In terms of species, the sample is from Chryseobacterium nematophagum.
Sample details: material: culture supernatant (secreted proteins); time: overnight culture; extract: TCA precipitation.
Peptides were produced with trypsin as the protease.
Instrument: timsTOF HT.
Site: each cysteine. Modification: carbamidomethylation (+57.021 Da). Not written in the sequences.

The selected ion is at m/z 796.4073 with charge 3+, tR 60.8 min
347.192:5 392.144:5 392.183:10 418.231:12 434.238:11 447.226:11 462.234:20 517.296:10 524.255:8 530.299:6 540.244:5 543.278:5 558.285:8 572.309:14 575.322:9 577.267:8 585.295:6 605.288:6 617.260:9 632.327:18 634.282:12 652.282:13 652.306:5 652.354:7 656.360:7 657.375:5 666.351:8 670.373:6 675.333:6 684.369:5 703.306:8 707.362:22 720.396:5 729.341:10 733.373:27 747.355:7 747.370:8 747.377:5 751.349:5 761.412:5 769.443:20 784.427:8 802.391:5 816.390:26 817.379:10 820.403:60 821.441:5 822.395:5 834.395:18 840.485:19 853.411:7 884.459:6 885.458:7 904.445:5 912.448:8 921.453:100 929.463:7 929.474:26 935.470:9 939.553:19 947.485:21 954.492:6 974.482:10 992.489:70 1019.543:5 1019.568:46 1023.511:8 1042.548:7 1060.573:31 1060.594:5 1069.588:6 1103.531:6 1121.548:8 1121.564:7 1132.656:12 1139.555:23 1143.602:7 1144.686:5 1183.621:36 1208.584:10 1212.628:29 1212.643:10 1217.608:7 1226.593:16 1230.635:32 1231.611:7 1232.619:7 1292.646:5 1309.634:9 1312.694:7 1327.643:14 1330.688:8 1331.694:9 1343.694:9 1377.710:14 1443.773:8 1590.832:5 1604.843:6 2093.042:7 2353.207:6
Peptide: IYDANGLSLLTSFATSTDVAEAK
Probability correct: 0.99
Next best: -
Modified residues: none
Molecular formula: C105H167N25O38
Theoretical neutral mass: 2386.1904 Da
Precursor mass error: +4.1 ppm
Share of listed intensity explained: 53%
Neutral mass: 2386.200 Da
Fragment assignments: 347.19 y3 | 418.23 y4 | 517.30 y5 | 632.33 y6 | 733.37 y7 | 820.40 y8 | 921.45 y9 | 992.49 y10 | 1139.56 y11 | 1226.59 y12 | 1327.64 y13 | 392.18 b3 | 577.27 b5 | 634.28 b6 | 747.37 b7 | 834.40 b8 | 947.49 b9 | 1060.57 b10 | 802.39 y8-H2O | 974.48 y10-H2O | 1121.55 y11-H2O | 1208.58 y12-H2O | 605.29 y12-NH3++ | 1309.63 y13-H2O | 954.49 y19-NH3++ | 2093.04 y21-H2O | 617.26 b6-NH3 | 816.39 b8-H2O | 817.38 b8-NH3 | 929.47 b9-H2O | 1042.55 b10-H2O | 1143.60 b11-H2O | 1230.64 b12-H2O | 1231.61 b12-NH3 | 1377.71 b13-H2O | 1232.62 b12-NH3 isotope